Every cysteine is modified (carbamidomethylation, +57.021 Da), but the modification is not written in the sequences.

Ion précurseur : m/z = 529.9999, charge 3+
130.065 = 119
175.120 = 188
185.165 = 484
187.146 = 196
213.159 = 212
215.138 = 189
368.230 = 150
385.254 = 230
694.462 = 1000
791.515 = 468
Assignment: VLTIAADLPPLVPLR (fairly high, 90%)
Elemental formula: C75H130N18O19; Monoisotopic mass: 1586.9760 Da; Mass error: +1.2 ppm; Share of listed intensity explained: 96%; Bonds covered: 5 of 14; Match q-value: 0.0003; Measured neutral mass: 1586.978 Da; Residues whose order the peaks leave open: V1-L2, T3-L8, P10-V12, P13-L14
Assignments: y1 175.120, a2 185.165, int. LT-CO 187.146, b2 213.159, int. LT 215.138, y3-NH3 368.230, y3 385.254, y6 694.462, y7 791.515

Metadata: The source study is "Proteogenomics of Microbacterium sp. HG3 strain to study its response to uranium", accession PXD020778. Sample source (organism): Microbacterium sp. Sample details: strain: HG3. The digesting enzyme was trypsin. The spectra were recorded on Q Exactive HF.